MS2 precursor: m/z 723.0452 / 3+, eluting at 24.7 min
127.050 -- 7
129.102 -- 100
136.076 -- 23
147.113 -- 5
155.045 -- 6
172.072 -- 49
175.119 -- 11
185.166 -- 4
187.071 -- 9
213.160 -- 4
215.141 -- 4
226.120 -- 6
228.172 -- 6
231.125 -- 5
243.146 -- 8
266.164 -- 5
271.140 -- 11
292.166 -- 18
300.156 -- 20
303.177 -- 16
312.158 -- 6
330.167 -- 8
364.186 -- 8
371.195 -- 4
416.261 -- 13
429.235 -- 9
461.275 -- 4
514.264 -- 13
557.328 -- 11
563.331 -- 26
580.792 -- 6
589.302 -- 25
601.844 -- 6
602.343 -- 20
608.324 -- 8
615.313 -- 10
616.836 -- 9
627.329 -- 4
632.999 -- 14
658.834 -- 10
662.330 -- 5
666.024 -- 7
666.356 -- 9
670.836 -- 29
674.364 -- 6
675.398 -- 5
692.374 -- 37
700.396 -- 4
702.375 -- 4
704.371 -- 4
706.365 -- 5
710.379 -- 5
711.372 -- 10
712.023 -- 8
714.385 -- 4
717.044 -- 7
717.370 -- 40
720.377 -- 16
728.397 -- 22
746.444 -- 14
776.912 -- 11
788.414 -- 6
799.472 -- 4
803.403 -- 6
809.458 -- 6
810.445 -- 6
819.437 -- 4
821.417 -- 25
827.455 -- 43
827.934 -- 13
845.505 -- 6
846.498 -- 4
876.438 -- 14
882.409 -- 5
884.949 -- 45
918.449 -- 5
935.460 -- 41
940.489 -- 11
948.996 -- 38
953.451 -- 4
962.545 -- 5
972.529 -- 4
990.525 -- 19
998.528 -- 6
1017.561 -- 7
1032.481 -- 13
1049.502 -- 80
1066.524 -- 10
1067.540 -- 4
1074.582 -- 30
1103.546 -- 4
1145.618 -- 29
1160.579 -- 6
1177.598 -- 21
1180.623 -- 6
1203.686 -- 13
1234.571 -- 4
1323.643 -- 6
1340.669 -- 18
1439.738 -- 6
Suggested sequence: GNVKDTLVYKNNEEFLGAR
Chance of being right: 99%
PTMs: none; Elemental formula: C95H151N27O31; Theoretical neutral mass: 2166.1069 Da; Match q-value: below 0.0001; Taxon: Cellulophaga lytica; Precursor neutral mass: 2166.114 Da
Fragment assignments: y9 = 1049.502 | b2 = 172.072 | y15++ = 884.949 | y8 = 935.460 | precursor-NH3+++ = 717.370 | y16++ = 948.996 | y6 = 692.374 | y11++ = 670.836 | y5 = 563.331 | y10++ = 589.302 | y7 = 821.417 | imm. Y = 136.076 | b7 = 728.397 | y10 = 1177.598 | b9 = 990.525 | y11 = 1340.669 | internal YK = 292.166 | y3 = 303.177 | y16+++ = 632.999 | b15++ = 876.438 | y4 = 416.261 | b5 = 514.264 | y9-NH3 = 1032.481 | b3 = 271.140 | y13++ = 776.912 | y16-NH3++ = 940.489 | y1 = 175.119 | b6 = 615.313 | b7-NH3 = 711.372 | b11++ = 616.836 | internal DTLV = 429.235 | y17+++ isotope = 666.356 | a3 = 243.146 | internal DTL = 330.167 | b11-NH3++ = 608.324 | precursor-H2O+++ = 717.044 | y17+++ = 666.024 | y17++ = 998.528 | y12 = 1439.738 | b2-NH3 = 155.045 | internal VK = 228.172 | y7-H2O = 803.403 | internal DTL-H2O = 312.158 | b8-H2O = 809.458 | b8-NH3 = 810.445 | y10-NH3++ = 580.792 | y11-NH3 = 1323.643 | y10-NH3 = 1160.579 | y6-H2O = 674.364 | b7-H2O = 710.379 | internal LV-CO = 185.166 | a7 = 700.396 | internal LV = 213.160 | internal TL = 215.141
Probable second peptide in the scan: DAIAGGDVATIQSVK/2 at m/z 722.89, with y1 = 147.113 | b2 = 187.071 | b3 = 300.156 | b4 = 371.195 | y4 = 461.275 | y7 = 746.444 | y8 = 845.505 | y10 = 1017.561 | y11 = 1074.582 | y12 = 1145.618

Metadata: The study covers Cellulophaga lytica and Pseudosulfitobacter pseudonitzschiae. Sample conditions: material: cells from agar colonies; medium: RMAR agar (1.2% agar). Peptides were produced with trypsin as the protease. Fragmentation was carried out by HCD, with Orbitrap Exploris 480 as the instrument.